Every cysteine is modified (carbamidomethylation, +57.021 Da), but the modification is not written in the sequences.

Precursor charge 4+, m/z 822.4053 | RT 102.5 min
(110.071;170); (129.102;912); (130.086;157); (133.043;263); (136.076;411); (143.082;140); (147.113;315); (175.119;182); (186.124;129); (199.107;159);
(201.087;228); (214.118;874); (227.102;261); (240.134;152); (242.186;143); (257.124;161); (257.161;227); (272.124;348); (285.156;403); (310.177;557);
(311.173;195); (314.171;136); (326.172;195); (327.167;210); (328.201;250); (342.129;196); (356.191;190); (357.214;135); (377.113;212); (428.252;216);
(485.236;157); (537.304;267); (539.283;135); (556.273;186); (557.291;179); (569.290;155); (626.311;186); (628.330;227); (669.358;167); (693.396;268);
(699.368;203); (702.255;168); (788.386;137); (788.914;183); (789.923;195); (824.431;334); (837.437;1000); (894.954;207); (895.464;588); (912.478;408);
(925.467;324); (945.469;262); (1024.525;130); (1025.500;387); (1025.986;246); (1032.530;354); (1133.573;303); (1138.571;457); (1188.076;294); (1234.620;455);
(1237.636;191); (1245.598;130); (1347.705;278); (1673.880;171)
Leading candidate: GGVAAEALKDPEVCTDPTQLTTHAMGVNIYK - confident, 99%
Modifications: only the fixed ones
Elemental formula: C141H228N38O48S2
Theoretical neutral mass: 3285.6010 Da
Precursor mass error: -2.7 ppm
Share of listed intensity explained: 82%
Bonds covered: 24 of 30
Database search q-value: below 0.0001
Protein: Large ribosomal subunit protein mL54 (Mrpl54, Q9CPW3)
Species: Mus musculus
Precursor neutral mass: 3285.592 Da
Order taken from the database: G1-V3, P11-E12, T18-Q19, G26-V27, N28-I29
Marked peaks:
(110.071;170) imm. H; (129.102;912) y1-H2O; (130.086;157) y1-NH3; (133.043;263) imm. C(cam); (136.076;411) imm. Y; (143.082;140) AA internal; (147.113;315) y1; (175.119;182) ?; (186.124;129) a3; (199.107;159) PT internal;
(201.087;228) AE internal; (214.118;874) b3; (227.102;261) PE internal; (240.134;152) ?; (242.186;143) LK internal; (257.124;161) ?; (257.161;227) a4; (272.124;348) AAE internal; (285.156;403) b4; (310.177;557) y2;
(311.173;195) ?; (314.171;136) EAL internal; (326.172;195) PEV internal; (327.167;210) PTQ internal; (328.201;250) ?; (342.129;196) DPE internal; (356.191;190) b5; (357.214;135) LKD internal; (377.113;212) CTD internal; (428.252;216) ALKD internal;
(485.236;157) b6; (537.304;267) y4; (539.283;135) ?; (556.273;186) b7; (557.291;179) ?; (569.290;155) ?; (626.311;186) ?; (628.330;227) ?; (669.358;167) b8; (693.396;268) y6;
(699.368;203) ?; (702.255;168) ?; (788.386;137) ?; (788.914;183) y14++; (789.923;195) ?; (824.431;334) y7; (837.437;1000) y15++; (894.954;207) y16++; (895.464;588) y8; (912.478;408) b10;
(925.467;324) ?; (945.469;262) y17++; (1024.525;130) ?; (1025.500;387) y18++; (1025.986;246) ?; (1032.530;354) y9; (1133.573;303) y10; (1138.571;457) b12; (1188.076;294) y21++; (1234.620;455) y11;
(1237.636;191) b13; (1245.598;130) y22++; (1347.705;278) y12; (1673.880;171) y15

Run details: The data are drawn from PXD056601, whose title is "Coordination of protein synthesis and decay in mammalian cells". The sample material stems from Mus musculus. Proteolytic enzyme: trypsin. Note that the data were acquired on Orbitrap Exploris 480 with HCD fragmentation.